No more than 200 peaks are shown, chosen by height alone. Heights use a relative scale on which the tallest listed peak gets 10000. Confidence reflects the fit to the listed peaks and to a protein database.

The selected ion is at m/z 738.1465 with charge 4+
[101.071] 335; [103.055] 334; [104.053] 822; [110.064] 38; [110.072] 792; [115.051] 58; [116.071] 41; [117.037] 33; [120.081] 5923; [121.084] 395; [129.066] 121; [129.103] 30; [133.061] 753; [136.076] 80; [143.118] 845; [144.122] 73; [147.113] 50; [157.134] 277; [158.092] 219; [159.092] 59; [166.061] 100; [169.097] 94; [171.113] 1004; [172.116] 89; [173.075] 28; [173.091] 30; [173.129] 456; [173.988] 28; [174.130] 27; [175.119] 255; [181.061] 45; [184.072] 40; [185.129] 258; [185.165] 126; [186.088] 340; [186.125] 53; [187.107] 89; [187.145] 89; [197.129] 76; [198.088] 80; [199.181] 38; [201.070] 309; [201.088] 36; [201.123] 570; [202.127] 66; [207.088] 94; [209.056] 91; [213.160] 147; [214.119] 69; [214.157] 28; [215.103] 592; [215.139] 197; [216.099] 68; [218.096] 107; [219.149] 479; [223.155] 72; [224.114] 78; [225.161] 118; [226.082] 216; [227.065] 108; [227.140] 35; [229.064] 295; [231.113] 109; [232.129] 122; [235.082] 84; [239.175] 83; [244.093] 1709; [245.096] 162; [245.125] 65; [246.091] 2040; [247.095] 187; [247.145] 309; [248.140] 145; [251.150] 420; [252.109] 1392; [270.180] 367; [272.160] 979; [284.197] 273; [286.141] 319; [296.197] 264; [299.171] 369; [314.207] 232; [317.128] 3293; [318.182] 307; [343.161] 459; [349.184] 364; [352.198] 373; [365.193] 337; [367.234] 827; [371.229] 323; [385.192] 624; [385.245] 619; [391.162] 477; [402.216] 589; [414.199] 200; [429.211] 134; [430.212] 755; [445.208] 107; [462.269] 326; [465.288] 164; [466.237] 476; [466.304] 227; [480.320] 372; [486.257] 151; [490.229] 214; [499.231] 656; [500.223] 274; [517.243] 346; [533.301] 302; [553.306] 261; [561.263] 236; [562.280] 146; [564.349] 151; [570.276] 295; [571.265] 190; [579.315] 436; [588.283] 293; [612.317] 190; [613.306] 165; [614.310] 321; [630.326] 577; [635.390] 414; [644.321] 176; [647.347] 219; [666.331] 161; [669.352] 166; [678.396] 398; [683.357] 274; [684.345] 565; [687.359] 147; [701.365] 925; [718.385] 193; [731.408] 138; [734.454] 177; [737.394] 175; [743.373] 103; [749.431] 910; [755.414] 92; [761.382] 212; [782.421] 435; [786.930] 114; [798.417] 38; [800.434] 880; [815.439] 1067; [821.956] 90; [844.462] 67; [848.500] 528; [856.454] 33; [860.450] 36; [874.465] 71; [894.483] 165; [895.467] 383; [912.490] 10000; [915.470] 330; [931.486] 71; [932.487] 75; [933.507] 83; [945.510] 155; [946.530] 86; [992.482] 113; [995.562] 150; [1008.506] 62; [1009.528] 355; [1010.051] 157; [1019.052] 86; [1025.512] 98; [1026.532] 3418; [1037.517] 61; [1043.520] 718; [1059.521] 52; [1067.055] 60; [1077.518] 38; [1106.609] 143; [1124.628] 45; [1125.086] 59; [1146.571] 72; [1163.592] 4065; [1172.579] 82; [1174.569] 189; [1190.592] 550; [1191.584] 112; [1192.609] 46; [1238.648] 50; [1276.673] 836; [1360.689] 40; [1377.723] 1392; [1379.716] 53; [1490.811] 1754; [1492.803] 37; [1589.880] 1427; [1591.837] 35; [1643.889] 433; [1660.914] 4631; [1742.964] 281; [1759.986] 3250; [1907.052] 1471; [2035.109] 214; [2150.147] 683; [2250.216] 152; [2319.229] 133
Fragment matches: y9 = 912.490, imm F = 120.081, y16 = 1660.914, y11 = 1163.592, y10 = 1026.532, b3 = 317.128, y17 = 1759.986, b2 = 246.091, y14 = 1490.811, int DQ = 244.093, y18 = 1907.052, y15 = 1589.880, int HN = 252.109, y13 = 1377.723, y8 = 815.439, int AV = 171.113, int AIS = 272.160, b7 = 701.365, b8 = 800.434, int AV-CO = 143.118, y12 = 1276.673, imm M = 104.053, imm H = 110.072, b4 = 430.212, b10 = 1043.520, y20 = 2150.147, b5-H2O = 499.231, int AISL = 385.245, int VD = 215.103, a4 = 402.216, b6 = 630.326, int IS = 201.123, b7-NH3 = 684.345, b11 = 1190.592, int FV-CO = 219.149, int DQF = 391.162, int VDQ = 343.161, int IS-CO = 173.129, b8-H2O = 782.421, y16-NH3 = 1643.889, int IH = 251.150, imm F iso1 = 121.084, y9-NH3 = 895.467, int TIH = 352.198, int NAI = 299.171, int VAV = 270.180, y3 = 349.184, b5 = 517.243, int NA = 186.088, int IHN = 365.193, imm Q = 101.071, y4 = 462.269, int SLAV = 371.229, int AVD = 286.141, int FV = 247.145, int FVA = 318.182, y5 = 533.301, b2-NH3 = 229.064, y17-NH3 = 1742.964, int AI-CO = 157.134, b7-H2O = 683.357, b5-NH3 = 500.223, int LAV = 284.197, int ISL-H2O = 296.197, int AI = 185.129, y1 = 175.119, int ISL = 314.207, y1-NH3 = 158.092, y6 = 647.347, int VDQF = 490.229, y19 = 2035.109, int AVDQ = 414.199, int LT = 215.139, y7 = 718.385, b6-H2O = 612.317, b2 iso1 = 247.095, b6-NH3 = 613.306, y9-H2O = 894.483, int DQ iso1 = 245.096, y18-NH3^2 = 945.510, int VL = 213.160, int VL-CO = 185.165, y15-NH3^2 = 786.930, b11 iso1 = 1191.584, a2 = 218.096, b10-H2O = 1025.512, int PA = 169.097, y16-H2O^2 = 821.956, int VD-CO = 187.107, int AV iso1 = 172.116, int LT-CO = 187.145, b11-H2O = 1172.579, int HN-CO = 224.114, int LT-H2O = 197.129, int AV-CO iso1 = 144.122, int IH-CO = 223.155, y11-NH3 = 1146.571, int DQ-CO = 216.099, int IS iso1 = 202.127, y2-NH3 = 245.125, y20-NH3^2 = 1067.055, b27-NH3^2 = 1379.716, b13 = 1360.689, y8-NH3 = 798.417, int IS-CO iso1 = 174.130
Best candidate: MNAISLAVDQFVAVLTIHNPPANALSSR, 0.99
Chemical formula: C130H213N37O39S | Error: +0.9 ppm | Intensity explained: 83% | Source protein: Probable enoyl-CoA hydratase (fadB, P94549) | Residues: 1-28 | Organism: Bacillus subtilis | Observed mass: 2948.557 Da | Residues the ladder does not order: M1-N2

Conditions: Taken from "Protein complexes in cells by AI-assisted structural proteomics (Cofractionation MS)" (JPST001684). The sample comes from Bacillus subtilis subsp. subtilis str. 168. Experimental condition: strain: 168. Cleaved with trypsin. Run on Q Exactive.